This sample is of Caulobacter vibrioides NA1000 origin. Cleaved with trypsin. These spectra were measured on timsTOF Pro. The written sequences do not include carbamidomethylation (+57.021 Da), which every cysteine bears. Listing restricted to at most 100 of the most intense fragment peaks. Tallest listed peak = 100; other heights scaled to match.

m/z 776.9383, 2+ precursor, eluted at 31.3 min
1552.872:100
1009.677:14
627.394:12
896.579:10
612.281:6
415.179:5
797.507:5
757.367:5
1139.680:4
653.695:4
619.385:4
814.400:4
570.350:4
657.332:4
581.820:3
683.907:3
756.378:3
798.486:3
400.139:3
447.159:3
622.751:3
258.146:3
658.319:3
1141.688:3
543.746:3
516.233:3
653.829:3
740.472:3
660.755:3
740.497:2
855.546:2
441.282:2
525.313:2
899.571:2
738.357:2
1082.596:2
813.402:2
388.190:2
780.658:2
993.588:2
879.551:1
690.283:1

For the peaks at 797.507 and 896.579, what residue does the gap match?
Taking the difference yields 99.072, in agreement with valine (V), residue mass 99.068.

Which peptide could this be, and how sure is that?
GEEVEIVGIRPVQK (confidence 0.99)

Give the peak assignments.
y2-NH3 258.146
b4 415.179
b11-NH3(2+) 581.820
y11(2+) 619.385
y5 627.394
y12(2+) 683.907
b7-H2O 738.357
y6 740.472
b7 756.378
y7 797.507
b8 813.402
y8-NH3 879.551
y8 896.579
b10 1082.596
precursor 1552.872

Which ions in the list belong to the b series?
b4, b7, b8 and b10.

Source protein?
Elongation factor Tu (tufA, Q99QM0), residues 242 to 255.